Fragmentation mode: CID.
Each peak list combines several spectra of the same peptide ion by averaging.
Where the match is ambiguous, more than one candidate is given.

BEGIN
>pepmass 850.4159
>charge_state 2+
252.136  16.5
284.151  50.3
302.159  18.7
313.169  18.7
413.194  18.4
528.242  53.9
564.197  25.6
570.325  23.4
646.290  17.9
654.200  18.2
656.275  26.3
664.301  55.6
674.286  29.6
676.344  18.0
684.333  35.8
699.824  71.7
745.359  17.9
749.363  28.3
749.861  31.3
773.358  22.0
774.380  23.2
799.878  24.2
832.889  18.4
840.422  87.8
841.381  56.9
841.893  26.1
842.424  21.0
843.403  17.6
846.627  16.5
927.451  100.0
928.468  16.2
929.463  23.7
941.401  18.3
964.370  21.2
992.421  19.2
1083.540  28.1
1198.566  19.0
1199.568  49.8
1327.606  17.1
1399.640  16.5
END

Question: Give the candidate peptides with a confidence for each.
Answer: TTVAEN[Deamidated]GVSGVGVSEHR (prob. 0.99)

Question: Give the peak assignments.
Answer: 528.242 (y4), 684.333 (y6), 840.422 (y8), 927.451 (y9), 1083.540 (y11), 1198.566 (y12), 1327.606 (y13), 664.301 (y13++), 699.824 (y14++), 749.363 (y15++), 799.878 (y16++), 674.286 (b7), 773.358 (b8), 656.275 (b7-H2O), 646.290 (a7), 745.359 (a8), 841.893 (prec-NH3++), 749.861 (y15++ isotope), 928.468 (y9 isotope)